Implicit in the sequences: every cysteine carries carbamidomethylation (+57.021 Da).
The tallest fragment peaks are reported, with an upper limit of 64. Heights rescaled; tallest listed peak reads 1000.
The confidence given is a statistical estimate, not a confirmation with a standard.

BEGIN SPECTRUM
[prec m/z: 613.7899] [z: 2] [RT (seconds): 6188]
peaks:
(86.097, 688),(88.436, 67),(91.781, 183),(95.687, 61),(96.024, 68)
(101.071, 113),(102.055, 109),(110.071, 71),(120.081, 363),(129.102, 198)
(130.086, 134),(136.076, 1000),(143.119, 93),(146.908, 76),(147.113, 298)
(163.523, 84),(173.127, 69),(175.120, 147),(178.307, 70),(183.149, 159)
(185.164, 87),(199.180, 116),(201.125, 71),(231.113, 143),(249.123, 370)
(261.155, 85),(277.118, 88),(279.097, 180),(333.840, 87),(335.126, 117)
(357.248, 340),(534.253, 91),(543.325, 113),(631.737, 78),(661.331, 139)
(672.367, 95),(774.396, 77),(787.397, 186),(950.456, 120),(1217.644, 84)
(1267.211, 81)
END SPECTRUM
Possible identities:
1) EFYDEWPIK, high
Modified residues: none | Elemental formula: C60H79N11O17 | Mass error: -0.2 ppm | Share of listed intensity explained: 63% | Taxon: Mus musculus
Annotation: L/I immonium 86.097, a1 102.055, F immonium 120.081, y1-H2O 129.102, y1-NH3 130.086, Y immonium 136.076, y1 147.113, a2 249.123, b2 277.118, internal-YD 279.097, y3 357.248, y4 543.325, y5 672.367, y6 787.397, y7 950.456

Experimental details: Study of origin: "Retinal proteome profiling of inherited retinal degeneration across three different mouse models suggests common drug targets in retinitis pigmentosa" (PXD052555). Organism: Mus musculus. Frozen retinas ground in liquid nitrogen, lysed in SDC buffer, reduced with TCEP, alkylated with chloroacetamide, digested with Lys-C and trypsin, desalted on C18; label-free DDA LC-MS/MS on Q Exactive, MaxQuant/MaxLFQ quantification. Proteolysis was carried out with trypsin. Note that the data were acquired on Q Exactive with HCD fragmentation.